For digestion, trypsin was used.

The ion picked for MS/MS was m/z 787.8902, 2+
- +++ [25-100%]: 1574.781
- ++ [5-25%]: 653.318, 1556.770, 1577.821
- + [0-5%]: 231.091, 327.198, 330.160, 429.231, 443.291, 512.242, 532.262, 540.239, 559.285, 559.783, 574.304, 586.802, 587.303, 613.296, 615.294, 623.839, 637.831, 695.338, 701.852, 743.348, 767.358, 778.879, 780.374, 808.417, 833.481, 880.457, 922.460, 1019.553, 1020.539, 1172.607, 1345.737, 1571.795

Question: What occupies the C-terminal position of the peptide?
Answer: K, lysine.

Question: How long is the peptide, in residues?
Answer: A total of 14 residues.

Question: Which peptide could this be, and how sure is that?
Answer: ATETHLNIYGQEAK
Chance of being right: 0.99

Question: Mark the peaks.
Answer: 1574.781 -> parent; 653.318 -> b(6); 778.879 -> parent-H2O++; 922.460 -> y(8); 695.338 -> y(6); 701.852 -> y(12)++; 808.417 -> y(7); 880.457 -> b(8); 330.160 -> y(3)-NH3; 540.239 -> b(5); 767.358 -> b(7); 587.303 -> y(10)++ isotope; 1172.607 -> y(10); 512.242 -> a(5); 586.802 -> y(10)++; 532.262 -> y(5)

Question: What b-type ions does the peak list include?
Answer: b5, b6, b7 and b8.